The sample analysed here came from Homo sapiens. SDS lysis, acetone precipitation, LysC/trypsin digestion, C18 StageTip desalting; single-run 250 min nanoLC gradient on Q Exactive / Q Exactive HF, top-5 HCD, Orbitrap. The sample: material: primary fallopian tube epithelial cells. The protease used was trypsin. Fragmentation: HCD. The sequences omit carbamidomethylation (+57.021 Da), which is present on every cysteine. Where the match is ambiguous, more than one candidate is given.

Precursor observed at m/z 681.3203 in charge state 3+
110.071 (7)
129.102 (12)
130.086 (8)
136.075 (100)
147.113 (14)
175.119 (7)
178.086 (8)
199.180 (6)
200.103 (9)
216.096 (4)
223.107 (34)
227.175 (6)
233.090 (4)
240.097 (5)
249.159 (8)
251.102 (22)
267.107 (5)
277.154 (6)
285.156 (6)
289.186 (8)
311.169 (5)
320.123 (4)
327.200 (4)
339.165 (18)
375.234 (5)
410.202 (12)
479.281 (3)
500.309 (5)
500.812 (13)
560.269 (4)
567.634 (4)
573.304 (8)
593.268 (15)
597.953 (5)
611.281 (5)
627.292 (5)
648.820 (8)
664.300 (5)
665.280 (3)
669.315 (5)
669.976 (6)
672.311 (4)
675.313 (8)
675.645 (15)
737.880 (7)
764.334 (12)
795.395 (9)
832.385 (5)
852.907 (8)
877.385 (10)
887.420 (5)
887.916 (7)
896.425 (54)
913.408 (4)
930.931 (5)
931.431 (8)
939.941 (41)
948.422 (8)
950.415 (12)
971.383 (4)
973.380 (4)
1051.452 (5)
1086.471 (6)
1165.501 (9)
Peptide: YSSDDTLDRISDRNDAAK - 0.99
PTMs: none
Elemental formula: C82H132N26O35
Bond coverage: 8 of 17
Observed mass: 2040.939 Da
Residues whose order the peaks leave open: T6-D8, R9-D15
Fragment matches: y1 (147.113); y3 (289.186); y10(2+) (573.304); y13(2+) (737.880); y14(2+) (795.395); y15(2+) (852.907); y16(2+) (896.425); y16(3+) (597.953); y17(2+) (939.941); b2 (251.102); b15(2+) (877.385); b17(2+) (948.422); y1-H2O (129.102); y1-NH3 (130.086); y16-H2O(2+) (887.420); y16-NH3(2+) (887.916); y17-H2O(2+) (930.931); y17-NH3(2+) (931.431); b2-H2O (233.090); b3-H2O (320.123); a2 (223.107); precursor-H2O(3+) (675.313); precursor-NH3(3+) (675.645); Y immonium (136.075)